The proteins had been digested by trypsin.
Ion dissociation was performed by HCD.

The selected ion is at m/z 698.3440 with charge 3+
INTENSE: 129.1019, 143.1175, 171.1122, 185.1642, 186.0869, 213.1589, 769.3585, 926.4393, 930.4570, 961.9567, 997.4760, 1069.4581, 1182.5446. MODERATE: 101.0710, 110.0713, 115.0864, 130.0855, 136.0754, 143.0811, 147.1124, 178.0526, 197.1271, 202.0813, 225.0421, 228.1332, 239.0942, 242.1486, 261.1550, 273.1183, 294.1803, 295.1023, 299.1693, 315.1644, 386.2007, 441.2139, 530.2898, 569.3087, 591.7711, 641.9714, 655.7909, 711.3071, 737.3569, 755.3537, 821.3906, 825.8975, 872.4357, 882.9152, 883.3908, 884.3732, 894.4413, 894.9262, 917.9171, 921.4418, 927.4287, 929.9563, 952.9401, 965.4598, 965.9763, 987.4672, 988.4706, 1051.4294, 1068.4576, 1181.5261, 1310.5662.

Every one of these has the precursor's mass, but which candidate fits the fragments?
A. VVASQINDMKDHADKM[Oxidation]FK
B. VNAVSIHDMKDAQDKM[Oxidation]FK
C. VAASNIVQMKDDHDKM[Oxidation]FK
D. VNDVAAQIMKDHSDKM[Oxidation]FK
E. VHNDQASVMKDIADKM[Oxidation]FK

Answer: C, VAASNIVQMKDDHDKM[Oxidation]FK.

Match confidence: very strong
Peak labels:
101.07 imm. Q
110.07 imm. H
115.09 AA-28 internal
129.10 y1-18
130.09 y1-17
143.08 AA internal
143.12 a2
147.11 y1
171.11 b2
185.16 IV-28 internal
202.08 SN internal
213.16 IV internal
228.13 NI internal
242.15 b3
273.12 ASN internal
294.18 y2
315.16 SNI internal
386.20 ASNI internal
441.21 y3
569.31 y4
655.79 y10(2+)
711.31 y11-17(2+)
737.36 y12-64(2+)
769.36 y12(2+)
821.39 y6
825.90 y13(2+)
882.92 y14(2+)
894.44 y15-64(2+)
917.92 y15-17(2+)
926.44 y15(2+)
929.96 y16-64(2+)
930.46 y16-64(2+) M+1
952.94 y16-18(2+)
961.96 y16(2+)
988.47 y17-18(2+)
997.48 y17(2+)
1051.43 y8
1310.57 y10